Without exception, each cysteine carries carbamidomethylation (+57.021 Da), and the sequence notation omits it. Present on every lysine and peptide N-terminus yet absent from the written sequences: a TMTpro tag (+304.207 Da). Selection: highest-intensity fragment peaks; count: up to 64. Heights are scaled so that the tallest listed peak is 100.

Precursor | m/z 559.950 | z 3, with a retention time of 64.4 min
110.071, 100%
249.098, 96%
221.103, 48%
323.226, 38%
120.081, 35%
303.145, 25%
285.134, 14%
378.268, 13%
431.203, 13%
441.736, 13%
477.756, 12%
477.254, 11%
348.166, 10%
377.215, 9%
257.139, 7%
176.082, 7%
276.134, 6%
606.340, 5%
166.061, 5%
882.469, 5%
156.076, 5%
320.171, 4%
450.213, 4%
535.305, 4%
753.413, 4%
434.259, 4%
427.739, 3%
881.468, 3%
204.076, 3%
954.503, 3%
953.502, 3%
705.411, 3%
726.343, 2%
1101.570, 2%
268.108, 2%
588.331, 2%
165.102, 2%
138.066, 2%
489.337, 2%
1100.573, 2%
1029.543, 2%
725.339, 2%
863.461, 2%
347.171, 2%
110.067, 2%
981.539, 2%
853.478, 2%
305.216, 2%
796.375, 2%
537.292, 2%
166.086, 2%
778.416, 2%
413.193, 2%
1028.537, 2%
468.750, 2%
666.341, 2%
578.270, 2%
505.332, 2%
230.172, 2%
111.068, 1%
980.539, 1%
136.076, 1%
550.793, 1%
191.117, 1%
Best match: Q(-nh3)HVTEAFQFHF
Confidence: 70%
Could also be: none
Precursor neutral mass: 1676.828 Da
Ion assignments:
110.071  immonium H
120.081  immonium F
166.086  y1
285.134  y2-H2O
303.145  y2
305.216  tag ion
347.171  int. AFQ
377.215  b4++
413.193  int. QFH
441.736  b5++
450.213  y3
477.254  b6++
477.756  b6++ iso1
550.793  b7++
578.270  y4
725.339  y5
753.413  b4
796.375  y6
882.469  b5
953.502  b6
954.503  b6 iso1
1100.573  b7
1101.570  b7 iso1

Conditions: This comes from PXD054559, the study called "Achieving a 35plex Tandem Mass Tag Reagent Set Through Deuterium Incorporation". This one is from Homo sapiens. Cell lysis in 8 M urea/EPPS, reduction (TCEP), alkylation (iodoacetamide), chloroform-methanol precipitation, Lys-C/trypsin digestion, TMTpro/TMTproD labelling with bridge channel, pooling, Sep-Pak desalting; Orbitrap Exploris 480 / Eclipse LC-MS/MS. Enzyme used for proteolysis: trypsin. MS/MS fragmentation: HCD.